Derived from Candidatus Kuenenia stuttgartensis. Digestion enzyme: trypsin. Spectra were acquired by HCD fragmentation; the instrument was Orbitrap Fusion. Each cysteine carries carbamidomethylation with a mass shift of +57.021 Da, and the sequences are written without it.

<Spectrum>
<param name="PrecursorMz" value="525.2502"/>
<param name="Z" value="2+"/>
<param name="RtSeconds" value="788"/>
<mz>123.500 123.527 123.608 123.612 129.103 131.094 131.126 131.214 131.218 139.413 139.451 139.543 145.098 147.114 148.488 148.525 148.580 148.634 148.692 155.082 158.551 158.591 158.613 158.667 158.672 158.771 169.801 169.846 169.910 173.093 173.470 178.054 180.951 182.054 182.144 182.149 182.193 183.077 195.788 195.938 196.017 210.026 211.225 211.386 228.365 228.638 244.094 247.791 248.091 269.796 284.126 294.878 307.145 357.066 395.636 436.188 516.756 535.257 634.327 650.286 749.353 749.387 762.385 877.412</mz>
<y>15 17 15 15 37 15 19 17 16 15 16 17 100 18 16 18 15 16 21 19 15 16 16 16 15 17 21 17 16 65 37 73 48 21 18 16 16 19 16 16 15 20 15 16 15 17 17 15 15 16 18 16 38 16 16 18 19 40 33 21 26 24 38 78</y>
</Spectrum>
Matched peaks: y1 (147.114) | y2 (307.145) | y3 (436.188) | y4 (535.257) | y5 (634.327) | y7 (762.385) | y8 (877.412) | b2 (173.093) | y1-H2O (129.103) | b2-H2O (155.082) | a2 (145.098) | internal ADG (244.094)
Proposed peptide: TADGAVVECK
Confidence in the match: secure, 99%
Elemental formula: C42H72N12O17S | Mass error: -0.1 ppm | Share of listed intensity explained: 34% | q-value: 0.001 | Neutral mass: 1048.486 Da | Residues the ladder does not order: T1-A2, G4-A5